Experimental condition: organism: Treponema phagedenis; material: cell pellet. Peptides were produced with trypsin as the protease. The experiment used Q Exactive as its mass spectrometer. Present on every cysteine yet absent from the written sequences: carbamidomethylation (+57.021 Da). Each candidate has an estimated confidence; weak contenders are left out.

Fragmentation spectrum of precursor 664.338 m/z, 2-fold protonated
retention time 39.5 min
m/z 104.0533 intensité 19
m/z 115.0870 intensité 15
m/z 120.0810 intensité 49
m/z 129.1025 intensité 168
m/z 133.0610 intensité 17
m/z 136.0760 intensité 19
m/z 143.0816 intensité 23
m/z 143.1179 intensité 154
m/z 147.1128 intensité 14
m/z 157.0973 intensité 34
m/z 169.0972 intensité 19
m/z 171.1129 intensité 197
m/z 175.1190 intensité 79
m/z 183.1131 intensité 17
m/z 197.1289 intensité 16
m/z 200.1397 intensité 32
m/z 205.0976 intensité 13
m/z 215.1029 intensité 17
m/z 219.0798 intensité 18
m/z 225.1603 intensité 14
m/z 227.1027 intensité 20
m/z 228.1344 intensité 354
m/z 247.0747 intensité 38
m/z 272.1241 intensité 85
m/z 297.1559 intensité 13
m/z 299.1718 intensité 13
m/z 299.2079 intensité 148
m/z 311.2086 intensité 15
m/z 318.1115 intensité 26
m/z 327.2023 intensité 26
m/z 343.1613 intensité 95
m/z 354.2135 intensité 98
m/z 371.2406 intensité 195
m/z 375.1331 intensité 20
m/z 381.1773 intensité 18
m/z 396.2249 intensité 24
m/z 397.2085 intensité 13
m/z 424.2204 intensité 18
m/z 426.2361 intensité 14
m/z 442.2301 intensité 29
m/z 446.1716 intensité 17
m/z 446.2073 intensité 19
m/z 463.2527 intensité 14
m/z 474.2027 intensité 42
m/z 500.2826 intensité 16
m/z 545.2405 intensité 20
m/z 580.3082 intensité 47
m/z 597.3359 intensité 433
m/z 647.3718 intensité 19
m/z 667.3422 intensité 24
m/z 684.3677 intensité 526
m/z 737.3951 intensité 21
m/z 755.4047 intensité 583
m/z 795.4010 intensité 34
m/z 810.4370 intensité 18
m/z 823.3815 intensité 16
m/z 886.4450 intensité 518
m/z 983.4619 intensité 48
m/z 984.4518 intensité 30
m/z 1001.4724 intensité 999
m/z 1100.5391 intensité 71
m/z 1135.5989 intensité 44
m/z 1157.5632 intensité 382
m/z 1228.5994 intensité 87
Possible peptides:
- VAGVDMASPEPVR, very strong, 99%
Backbone bonds with an ion: 11 of 12 | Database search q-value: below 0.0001 | Source protein: Oligopeptidase F (pepF, A0A0B7GXV6) | Protein positions: 577-589 | Stretches of unproven order: P11-V12
Ions assigned:
175.1190	y1+
371.2406	y3+
500.2826	y4+
597.3359	y5+
684.3677	y6+
755.4047	y7+
886.4450	y8+
1001.4724	y9+
1100.5391	y10+
1157.5632	y11+
1228.5994	y12+
171.1129	b2+
228.1344	b3+
327.2023	b4+
442.2301	b5+
354.2135	y3-NH3+
580.3082	y5-NH3+
667.3422	y6-NH3+
737.3951	y7-H2O+
983.4619	y9-H2O+
984.4518	y9-NH3+
424.2204	b5-H2O+
143.1179	a2+
200.1397	a3+
299.2079	a4+
129.1025	internal GV-CO
157.0973	internal GV
197.1289	internal PV
215.1029	internal VD
219.0798	internal DM-CO
227.1027	internal PE
247.0747	internal DM
272.1241	internal GVD
318.1115	internal DMA
343.1613	internal AGVD
104.0533	immonium M